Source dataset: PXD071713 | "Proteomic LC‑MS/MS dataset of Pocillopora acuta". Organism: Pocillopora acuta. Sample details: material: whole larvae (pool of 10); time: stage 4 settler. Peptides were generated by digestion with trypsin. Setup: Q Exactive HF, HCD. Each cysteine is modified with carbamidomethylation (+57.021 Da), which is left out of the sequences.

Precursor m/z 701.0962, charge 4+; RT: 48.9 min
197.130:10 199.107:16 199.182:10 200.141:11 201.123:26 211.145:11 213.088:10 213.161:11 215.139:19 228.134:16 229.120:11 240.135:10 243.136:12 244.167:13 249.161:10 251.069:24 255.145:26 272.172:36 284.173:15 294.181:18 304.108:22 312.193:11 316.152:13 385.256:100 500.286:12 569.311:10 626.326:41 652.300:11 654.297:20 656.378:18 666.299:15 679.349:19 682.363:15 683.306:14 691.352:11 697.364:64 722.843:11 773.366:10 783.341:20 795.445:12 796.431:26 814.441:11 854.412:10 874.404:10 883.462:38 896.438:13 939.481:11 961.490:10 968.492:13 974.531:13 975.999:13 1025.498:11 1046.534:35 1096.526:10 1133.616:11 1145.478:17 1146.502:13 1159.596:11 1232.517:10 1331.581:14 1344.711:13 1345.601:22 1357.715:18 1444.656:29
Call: VSMDLM[Oxidation]HVTDWLPTLYSVAGGDIHK
Confidence: 45%
Competing matches: VSM[Oxidation]DLMHVTDWLPTLYSVAGGDIHK, probability 40%
Positional isomers that this scan does not fully resolve.
Neutral mass: 2800.356 Da
Ion assignments (best match):
228.13	internal VAG
284.17	y2
294.18	internal LPT-18
312.19	internal LPT
316.15	internal VTD
569.31	y5
626.33	y6
666.30	b11^2+
679.35	y13^2+
697.36	y7
722.84	b12^2+
796.43	y8
883.46	y9
1046.53	y10
1145.48	b10
1159.60	y11
1331.58	b11
1357.72	y13
1444.66	b12